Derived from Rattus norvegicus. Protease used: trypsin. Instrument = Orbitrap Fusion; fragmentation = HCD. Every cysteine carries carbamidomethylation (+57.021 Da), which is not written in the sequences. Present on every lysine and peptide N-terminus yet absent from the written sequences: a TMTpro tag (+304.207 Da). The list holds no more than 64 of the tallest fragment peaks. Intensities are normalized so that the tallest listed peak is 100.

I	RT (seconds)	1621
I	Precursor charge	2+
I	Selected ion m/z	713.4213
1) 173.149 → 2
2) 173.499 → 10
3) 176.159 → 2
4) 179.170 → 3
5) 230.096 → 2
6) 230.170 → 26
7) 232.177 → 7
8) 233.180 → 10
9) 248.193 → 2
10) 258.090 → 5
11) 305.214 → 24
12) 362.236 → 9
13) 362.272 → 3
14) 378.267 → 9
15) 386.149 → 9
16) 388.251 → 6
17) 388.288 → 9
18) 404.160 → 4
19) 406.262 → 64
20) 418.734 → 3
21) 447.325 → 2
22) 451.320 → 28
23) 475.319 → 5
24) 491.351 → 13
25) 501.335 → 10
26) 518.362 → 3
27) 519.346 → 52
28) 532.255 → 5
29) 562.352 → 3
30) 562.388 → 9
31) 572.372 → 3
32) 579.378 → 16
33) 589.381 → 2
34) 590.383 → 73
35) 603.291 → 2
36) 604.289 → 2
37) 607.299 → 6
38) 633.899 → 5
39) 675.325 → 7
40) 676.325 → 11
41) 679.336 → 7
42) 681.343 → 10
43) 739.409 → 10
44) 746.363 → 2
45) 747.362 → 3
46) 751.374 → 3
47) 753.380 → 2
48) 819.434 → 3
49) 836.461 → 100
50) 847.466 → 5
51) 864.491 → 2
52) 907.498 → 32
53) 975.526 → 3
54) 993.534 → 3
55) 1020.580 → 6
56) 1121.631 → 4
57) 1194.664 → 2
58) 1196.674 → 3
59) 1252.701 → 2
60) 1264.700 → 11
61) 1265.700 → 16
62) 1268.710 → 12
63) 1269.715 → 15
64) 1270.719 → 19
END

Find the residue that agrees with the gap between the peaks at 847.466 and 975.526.
The gap is 128.060, which matches glutamine (Q), residue mass 128.059.

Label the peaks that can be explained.
y(1) (451.320), y(2) (579.378), y(3) (739.409), y(4) (836.461), y(4)(2+) (418.734), y(5) (907.498), y(6) (1020.580), b(1) (406.262), b(2) (519.346), b(3) (590.383), b(5) (847.466), b(6) (975.526), y(2)-NH3 (562.352), y(4)-NH3 (819.434), b(2)-H2O (501.335), b(3)-H2O (572.372), a(1) (378.267), a(2) (491.351), a(3) (562.388), internal-PC-CO (230.096), internal-PC (258.090), internal-PCQ (386.149), cleaved tag (305.214)

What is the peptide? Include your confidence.
TIAPCQK (very strong)

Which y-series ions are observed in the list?
y1, y2, y3, y4, y5 and y6.

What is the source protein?
Stress-70 protein, mitochondrial (Hspa9, P48721), residues 362 to 368; number of other genes with the same peptide: 1.

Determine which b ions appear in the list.
b1, b2, b3, b5 and b6.

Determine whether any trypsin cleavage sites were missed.
It has none.